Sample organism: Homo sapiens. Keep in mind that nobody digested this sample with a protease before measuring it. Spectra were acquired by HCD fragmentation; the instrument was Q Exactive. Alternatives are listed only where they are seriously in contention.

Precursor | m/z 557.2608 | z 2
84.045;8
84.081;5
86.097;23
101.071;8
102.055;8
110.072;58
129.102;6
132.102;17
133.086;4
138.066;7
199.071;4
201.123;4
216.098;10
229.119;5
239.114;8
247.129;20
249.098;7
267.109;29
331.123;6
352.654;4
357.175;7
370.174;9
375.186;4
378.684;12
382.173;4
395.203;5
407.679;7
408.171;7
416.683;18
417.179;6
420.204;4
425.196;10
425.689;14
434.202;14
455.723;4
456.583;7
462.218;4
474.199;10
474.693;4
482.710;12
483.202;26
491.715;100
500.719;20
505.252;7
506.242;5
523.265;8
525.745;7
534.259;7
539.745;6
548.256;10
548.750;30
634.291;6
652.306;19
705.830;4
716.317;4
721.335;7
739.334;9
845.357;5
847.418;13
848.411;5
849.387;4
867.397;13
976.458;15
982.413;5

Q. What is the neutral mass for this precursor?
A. 1112.507 Da; that is (m/z − 1.00728) times 2.

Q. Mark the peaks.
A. y1 +L (132.102); y2 +D (247.129); y3 +Q (375.186); y4 +S (462.218); y7 +KQE (847.418); y8 +E (976.458); b2 +HE (267.109); b3 +K (395.203); b4 +Q (523.265); b5 +E (652.306); b6 +S (739.334); b6(2+) (370.174); b7 +Q (867.397); b7(2+) (434.202); b8(2+) +D (491.715); y2-H2O (229.119); y3-H2O (357.175); b2-H2O (249.098); b4-H2O (505.252); b5-H2O (634.291); b7-H2O (849.387); b7-H2O(2+) (425.196); b7-NH3(2+) (425.689); b8-H2O(2+) (482.710); b8-NH3(2+) (483.202); a2 (239.114); precursor-H2O(2+) (548.256); precursor-NH3(2+) (548.750); int. SQ (216.098); int. SQD (331.123); imm. E-H2O (84.045); imm. K-NH3 (84.081); imm. L/I (86.097); imm. Q (101.071); imm. E (102.055); imm. H (110.072)

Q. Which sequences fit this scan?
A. HEKQESQDL
Chance of being right: 99%

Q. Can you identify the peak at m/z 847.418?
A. Ion y7 is the peak at m/z 847.418: the last 7 residues (KQESQDL), charge 1+.